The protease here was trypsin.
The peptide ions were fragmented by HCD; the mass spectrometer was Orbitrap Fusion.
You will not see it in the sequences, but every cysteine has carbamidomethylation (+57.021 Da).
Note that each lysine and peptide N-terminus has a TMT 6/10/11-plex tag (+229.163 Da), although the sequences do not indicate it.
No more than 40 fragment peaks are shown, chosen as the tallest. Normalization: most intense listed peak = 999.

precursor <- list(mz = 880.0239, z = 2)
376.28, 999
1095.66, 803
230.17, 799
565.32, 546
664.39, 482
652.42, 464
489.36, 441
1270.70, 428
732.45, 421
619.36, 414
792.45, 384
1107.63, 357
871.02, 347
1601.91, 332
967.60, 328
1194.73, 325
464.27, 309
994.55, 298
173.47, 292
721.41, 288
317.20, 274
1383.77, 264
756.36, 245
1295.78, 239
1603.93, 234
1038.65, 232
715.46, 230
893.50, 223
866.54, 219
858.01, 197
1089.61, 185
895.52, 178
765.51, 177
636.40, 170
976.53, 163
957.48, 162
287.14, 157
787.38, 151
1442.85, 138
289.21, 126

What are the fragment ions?
376.28 [y1], 489.36 [y2], 652.42 [y3], 765.51 [y4], 866.54 [y5], 967.60 [y6], 1038.65 [y7], 1095.66 [y8], 1194.73 [y9], 1295.78 [y10], 1442.85 [y11], 317.20 [b1], 464.27 [b2], 565.32 [b3], 664.39 [b4], 721.41 [b5], 792.45 [b6], 893.50 [b7], 994.55 [b8], 1107.63 [b9], 1270.70 [b10], 1383.77 [b11], 976.53 [b8-H2O], 1089.61 [b9-H2O], 289.21 [a1], 636.40 [a4], 871.02 [precursor-H2O²⁺], 230.17 [intact tag]

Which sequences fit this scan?
SFTVGATTLYIK (confident)

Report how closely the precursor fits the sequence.
The m/z calculates to 880.0239, so the error is 0.0 ppm.

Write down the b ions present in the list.
b1, b2, b3, b4, b5, b6, b7, b8, b9, b10 and b11.

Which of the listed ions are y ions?
y1, y2, y3, y4, y5, y6, y7, y8, y9, y10 and y11.